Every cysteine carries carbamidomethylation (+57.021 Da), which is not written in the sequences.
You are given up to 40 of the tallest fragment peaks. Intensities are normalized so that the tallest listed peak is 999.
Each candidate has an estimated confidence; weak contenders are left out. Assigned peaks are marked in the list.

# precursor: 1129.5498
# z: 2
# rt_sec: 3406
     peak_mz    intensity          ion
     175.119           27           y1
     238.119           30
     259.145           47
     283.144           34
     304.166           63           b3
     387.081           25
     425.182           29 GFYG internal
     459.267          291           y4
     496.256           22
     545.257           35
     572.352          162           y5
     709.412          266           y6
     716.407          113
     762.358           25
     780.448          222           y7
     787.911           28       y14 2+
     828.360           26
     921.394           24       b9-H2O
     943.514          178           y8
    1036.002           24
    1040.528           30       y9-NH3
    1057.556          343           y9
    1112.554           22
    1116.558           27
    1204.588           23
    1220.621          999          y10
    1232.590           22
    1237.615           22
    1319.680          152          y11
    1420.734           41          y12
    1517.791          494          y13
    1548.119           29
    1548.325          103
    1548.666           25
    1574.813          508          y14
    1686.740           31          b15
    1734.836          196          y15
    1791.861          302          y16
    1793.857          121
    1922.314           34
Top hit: VGFYGCGPTVYNYAHIGNLR
Posterior probability: 99%
Modifications: only the fixed ones | Explained intensity: 84% | Cleavages seen: 15 of 19 | Stretches of unproven order: V1-F3, G17-L19

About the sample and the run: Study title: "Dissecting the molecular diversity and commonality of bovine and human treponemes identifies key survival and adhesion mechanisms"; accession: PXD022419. Sample conditions: organism: Treponema phagedenis; material: cell pellet. The peptides come from proteins digested with trypsin. Data acquired on Q Exactive.